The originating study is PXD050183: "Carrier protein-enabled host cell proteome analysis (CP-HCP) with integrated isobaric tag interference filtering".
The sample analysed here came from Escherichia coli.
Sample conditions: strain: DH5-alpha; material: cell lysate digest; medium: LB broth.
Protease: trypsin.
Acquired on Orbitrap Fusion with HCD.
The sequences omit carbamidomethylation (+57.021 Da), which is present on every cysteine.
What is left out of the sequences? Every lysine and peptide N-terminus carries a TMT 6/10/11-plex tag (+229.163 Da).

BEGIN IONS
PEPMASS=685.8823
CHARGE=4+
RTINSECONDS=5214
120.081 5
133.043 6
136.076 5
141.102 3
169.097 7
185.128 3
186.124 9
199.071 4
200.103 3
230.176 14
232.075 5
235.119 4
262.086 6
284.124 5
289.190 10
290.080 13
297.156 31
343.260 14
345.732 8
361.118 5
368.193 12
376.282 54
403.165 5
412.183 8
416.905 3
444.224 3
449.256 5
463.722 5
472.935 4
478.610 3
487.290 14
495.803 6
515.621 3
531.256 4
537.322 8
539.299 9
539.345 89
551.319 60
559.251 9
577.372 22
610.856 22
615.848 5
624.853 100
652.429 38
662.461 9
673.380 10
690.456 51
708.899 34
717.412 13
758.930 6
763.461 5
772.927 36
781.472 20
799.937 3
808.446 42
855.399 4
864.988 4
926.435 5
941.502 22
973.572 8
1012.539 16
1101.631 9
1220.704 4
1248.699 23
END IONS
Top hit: LPHIPADQFPAQALACELYK
Probability: 99%
Other contenders: nothing close
Theoretical neutral mass: 2739.4824 Da
Cleavages seen: 16 of 19
Protein match: Tryptophanase (tnaA, Q8XB34)
Taxon: Escherichia coli
Peptide ends: one end was not made by the enzyme
Residues whose order the peaks leave open: P2-H3, P5-D7
Marked peaks:
120.08 → imm F
133.04 → imm C(cam)
136.08 → imm Y
141.10 → int PA-CO
169.10 → int PA
185.13 → int AL
200.10 → int AQ
232.08 → int AC
235.12 → int PH
262.09 → int CE-CO
284.12 → int PAD
289.19 → b3++
290.08 → int CE
297.16 → int PAQ
343.26 → b1
345.73 → b4++
361.12 → int ACE
368.19 → int PAQA
376.28 → y1
403.17 → int CEL
412.18 → int PADQ
444.22 → int QFPA
487.29 → b7++
539.35 → y2
551.32 → b8++
559.25 → int PADQF
577.37 → b3
615.85 → b9-H2O++
624.85 → b9++
652.43 → y3
662.46 → a4
673.38 → b10++
690.46 → b4
708.90 → b11++
763.46 → y4-H2O
772.93 → b12++
781.47 → y4
799.94 → b13-NH3++
808.45 → b13++
864.99 → b14++
941.50 → y5
973.57 → b7
1012.54 → y6
1101.63 → b8
1220.70 → a9
1248.70 → b9